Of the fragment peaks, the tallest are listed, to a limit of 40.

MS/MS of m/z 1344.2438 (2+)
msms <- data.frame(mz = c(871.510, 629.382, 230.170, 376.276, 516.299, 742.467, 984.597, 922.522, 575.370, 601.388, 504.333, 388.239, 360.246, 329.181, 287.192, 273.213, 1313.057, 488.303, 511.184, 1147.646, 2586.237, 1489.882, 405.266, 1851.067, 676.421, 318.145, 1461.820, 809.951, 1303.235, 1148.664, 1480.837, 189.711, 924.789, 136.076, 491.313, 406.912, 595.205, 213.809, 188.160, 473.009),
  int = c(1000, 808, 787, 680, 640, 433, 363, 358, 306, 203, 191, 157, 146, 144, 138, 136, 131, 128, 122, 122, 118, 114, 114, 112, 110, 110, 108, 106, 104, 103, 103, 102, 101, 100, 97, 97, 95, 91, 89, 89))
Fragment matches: 376.276 is y1 +K(+229.16), 504.333 is y2 +Q, 575.370 is y3 +A, 676.421 is y4 +T, 287.192 is b1 +(+229.16)-G, 388.239 is b2 +T, 516.299 is b3 +Q, 629.382 is b4 +L, 742.467 is b5 +L, 871.510 is b6 +E, 984.597 is b7 +I, 1147.646 is b8 +Y, 922.522 is y6-CH4SO, 360.246 is a2, 488.303 is a3, 601.388 is a4, 136.076 is immonium Y, 230.170 is cleaved tag
Proposed peptide: (+229.16)-GTQLLEIYALEIQM(+15.99)YTAQK(+229.16)
Conf.: high, 99%
Elemental formula: C116[13C]8H201N25[15N]2O36S
Bond coverage: 12 of 18
Precursor neutral mass: 2686.473 Da

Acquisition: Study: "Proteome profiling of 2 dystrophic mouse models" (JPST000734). The origin of the sample is Mus musculus. Sample details: strain: C57BL/6 background; material: tibialis anterior muscle; health: mixed: healthy and Duchenne muscular dystrophy models; time: 16 weeks of age; multiplexed genotypes: wild type, mdx, mdx52 (3 mice each); fraction: IEF fraction 54. Digested with trypsin. The peptide ions were fragmented by HCD; the mass spectrometer was Q Exactive.